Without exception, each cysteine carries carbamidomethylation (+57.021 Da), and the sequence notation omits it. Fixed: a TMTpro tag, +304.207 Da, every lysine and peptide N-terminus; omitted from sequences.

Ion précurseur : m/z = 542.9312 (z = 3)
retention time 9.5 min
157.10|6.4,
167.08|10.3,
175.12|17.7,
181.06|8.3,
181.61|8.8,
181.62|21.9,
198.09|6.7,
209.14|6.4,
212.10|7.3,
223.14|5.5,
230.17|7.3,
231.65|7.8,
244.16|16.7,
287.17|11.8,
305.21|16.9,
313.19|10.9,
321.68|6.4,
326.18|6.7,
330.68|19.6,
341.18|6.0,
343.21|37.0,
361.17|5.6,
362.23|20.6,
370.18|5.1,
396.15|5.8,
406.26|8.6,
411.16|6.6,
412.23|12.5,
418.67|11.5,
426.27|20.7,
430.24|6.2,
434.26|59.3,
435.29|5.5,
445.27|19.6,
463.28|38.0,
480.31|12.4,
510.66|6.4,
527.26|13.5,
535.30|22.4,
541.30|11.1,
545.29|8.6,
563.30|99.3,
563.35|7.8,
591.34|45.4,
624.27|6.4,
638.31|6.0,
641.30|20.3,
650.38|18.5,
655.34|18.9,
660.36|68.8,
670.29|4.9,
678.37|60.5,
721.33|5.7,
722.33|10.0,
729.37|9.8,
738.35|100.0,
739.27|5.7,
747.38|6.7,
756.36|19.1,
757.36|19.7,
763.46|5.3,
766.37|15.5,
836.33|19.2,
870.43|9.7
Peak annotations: 175.12 is y1+ +R, 343.21 is y3+ +PA, 739.27 is y6+ +NDS[Phospho], 836.33 is y7+ +P, 418.67 is y7++, 362.23 is b1+ +G, 463.28 is b2+ +T, 591.34 is b3+ +Q, 678.37 is b4+ +S, 326.18 is y3-NH3+, 412.23 is y4-H3PO4+, 527.26 is y5-H3PO4+, 641.30 is y6-H3PO4+, 738.35 is y7-H3PO4+, 624.27 is y11-H2O++, 445.27 is b2-H2O+, 660.36 is b4-H2O+, 435.29 is a2+, 563.35 is a3+, 650.38 is a4+, 212.10 is internal PN, 305.21 is intact tag
Call: GTQSIPNDS[Phospho]PAR
Probability correct: 0.99
Close rivals: n/a
Modifications: phosphorylation on S9
Chemical formula: C58[13C]7H109N18[15N]2O26P
Backbone bonds with an ion: 8 of 11
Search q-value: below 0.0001
Protein: Coordinator of PRMT5 and differentiation stimulator (COPRS, Q9NQ92)
Location: 58-69
Stretches of unproven order: N7-S9, P10-A11

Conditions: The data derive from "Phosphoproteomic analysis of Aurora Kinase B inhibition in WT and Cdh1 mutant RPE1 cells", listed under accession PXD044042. The biological source of the sample is Homo sapiens. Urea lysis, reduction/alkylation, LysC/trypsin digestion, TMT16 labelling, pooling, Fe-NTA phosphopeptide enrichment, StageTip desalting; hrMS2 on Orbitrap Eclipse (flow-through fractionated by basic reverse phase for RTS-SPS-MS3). The sample: strain: RPE1; material: cells; tmt mix: wild type and Cdh1 mutant, barasertib and untreated. Protease used: trypsin. How were the spectra acquired? On Orbitrap Eclipse, using HCD.